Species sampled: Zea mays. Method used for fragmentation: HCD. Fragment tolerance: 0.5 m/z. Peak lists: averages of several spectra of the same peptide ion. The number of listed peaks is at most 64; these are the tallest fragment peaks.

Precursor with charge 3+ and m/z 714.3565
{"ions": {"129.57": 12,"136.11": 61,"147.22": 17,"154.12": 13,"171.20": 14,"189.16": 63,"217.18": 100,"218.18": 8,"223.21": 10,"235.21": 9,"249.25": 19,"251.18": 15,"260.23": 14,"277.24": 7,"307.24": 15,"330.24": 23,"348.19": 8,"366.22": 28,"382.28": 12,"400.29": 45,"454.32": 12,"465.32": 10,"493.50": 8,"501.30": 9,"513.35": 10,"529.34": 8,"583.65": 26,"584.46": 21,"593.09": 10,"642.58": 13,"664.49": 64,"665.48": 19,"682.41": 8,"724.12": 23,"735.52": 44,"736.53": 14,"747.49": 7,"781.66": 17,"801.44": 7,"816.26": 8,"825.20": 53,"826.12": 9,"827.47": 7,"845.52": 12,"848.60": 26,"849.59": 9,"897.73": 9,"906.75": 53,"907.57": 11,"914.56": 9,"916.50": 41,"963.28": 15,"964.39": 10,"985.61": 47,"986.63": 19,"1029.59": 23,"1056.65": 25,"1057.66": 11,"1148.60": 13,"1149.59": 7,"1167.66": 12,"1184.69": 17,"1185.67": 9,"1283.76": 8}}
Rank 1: SEIYSDYVQAHLAPSGYLK, 99%
Modifications: none
Elemental formula: C98H145N23O31
Matched intensity: 63%
Backbone bonds with an ion: 14 of 18
Order not fixed by the main ion series: S1-E2, P14-Y17
Fragment matches:
  217.18 b2
  664.49 y6
  189.16 a2
  136.11 immonium Y
  906.75 y16^2
  825.20 y15^2
  985.61 y9
  735.52 y7
  848.60 y8
  1056.65 y10
  724.12 y13^2
  330.24 b3
  986.63 y9 13C
  665.48 y6 13C
  1184.69 y11
  147.22 y1
  781.66 y14^2
  963.28 y17^2
  736.53 y7 13C
  260.23 y2
  642.58 y12^2 or y17^3
  1167.66 y11-NH3
  1057.66 y10 13C
  593.09 y11^2
  465.32 a4
  1185.67 y11 13C
  849.59 y8 13C
  897.73 y16-H2O^2
  1283.76 y12
  348.19 b6^2